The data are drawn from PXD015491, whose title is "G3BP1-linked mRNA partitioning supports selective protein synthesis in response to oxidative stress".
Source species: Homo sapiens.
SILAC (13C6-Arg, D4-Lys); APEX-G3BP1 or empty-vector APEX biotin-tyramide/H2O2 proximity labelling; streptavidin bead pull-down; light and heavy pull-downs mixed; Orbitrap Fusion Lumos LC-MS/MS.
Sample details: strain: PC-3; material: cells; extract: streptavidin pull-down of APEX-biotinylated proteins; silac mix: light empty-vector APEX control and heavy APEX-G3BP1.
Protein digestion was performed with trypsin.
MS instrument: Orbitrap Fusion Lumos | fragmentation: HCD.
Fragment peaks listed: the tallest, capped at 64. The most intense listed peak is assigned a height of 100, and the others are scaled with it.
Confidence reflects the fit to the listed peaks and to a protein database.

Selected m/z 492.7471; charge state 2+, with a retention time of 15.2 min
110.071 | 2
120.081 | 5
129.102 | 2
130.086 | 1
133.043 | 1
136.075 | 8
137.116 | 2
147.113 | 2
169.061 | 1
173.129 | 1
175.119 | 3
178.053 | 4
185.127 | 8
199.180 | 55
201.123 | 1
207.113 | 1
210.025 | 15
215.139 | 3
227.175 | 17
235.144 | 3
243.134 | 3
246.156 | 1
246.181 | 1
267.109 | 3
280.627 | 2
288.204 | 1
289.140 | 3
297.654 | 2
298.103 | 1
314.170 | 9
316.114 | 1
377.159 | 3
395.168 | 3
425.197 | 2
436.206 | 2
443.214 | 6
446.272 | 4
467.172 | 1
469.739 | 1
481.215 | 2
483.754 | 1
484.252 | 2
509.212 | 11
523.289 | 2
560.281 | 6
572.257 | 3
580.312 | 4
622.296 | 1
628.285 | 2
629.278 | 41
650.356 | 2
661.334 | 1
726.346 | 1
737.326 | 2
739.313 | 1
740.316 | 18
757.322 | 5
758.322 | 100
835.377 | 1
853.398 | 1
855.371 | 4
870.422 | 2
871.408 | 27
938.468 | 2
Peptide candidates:
  LLEGEEER[Label:13C(6)15N(4)] (99%)
Precursor mass error: -0.3 ppm | Intensity explained: 69% | Backbone bonds with an ion: 7 of 7 | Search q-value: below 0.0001 | Neutral mass: 983.480 Da | Stretches of unproven order: none
Marked peaks: 185.13 [y(1)+] | 199.18 [a(2)+] | 215.14 [LE-CO internal] | 227.18 [b(2)+] | 243.13 [LE internal] | 298.10 [EGE-H2O internal] | 314.17 [y(2)+] | 316.11 [EGE internal] | 436.21 [y(7)++] | 443.21 [y(3)+] | 572.26 [y(4)+] | 629.28 [y(5)+] | 740.32 [y(6)-H2O+] | 758.32 [y(6)+] | 853.40 [y(7)-H2O+] | 871.41 [y(7)+]